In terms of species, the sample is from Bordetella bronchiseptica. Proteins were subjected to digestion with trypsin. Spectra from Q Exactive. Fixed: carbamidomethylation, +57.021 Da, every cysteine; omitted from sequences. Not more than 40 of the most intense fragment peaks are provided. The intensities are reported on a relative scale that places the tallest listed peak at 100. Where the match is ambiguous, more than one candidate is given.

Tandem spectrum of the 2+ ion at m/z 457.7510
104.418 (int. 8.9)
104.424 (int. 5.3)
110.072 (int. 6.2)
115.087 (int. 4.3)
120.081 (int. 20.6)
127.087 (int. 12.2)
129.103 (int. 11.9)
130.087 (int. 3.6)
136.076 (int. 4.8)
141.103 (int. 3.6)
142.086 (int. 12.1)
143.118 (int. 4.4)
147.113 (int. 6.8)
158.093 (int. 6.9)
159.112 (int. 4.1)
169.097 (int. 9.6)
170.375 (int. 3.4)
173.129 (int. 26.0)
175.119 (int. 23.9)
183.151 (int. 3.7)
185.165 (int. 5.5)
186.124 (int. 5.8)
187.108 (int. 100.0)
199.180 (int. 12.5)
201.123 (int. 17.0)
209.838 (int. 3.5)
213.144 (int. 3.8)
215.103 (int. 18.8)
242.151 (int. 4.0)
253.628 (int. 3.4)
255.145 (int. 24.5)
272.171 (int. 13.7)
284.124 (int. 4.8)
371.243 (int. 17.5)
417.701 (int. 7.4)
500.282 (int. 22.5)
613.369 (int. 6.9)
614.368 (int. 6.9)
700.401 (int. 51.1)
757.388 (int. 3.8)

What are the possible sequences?
#1 DVSLEVPR (almost certain, 99%)

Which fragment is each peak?
ion	m/z
y1-NH3	158.09
internal SL-CO	173.13
y1	175.12
a2	187.11
internal SL	201.12
b2	215.10
y2-NH3	255.15
y2	272.17
b3-H2O	284.12
y3	371.24
y4	500.28
y5	613.37
y6	700.40

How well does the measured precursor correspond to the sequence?
The mass error is +0.6 ppm, as the calculated m/z is 457.7507.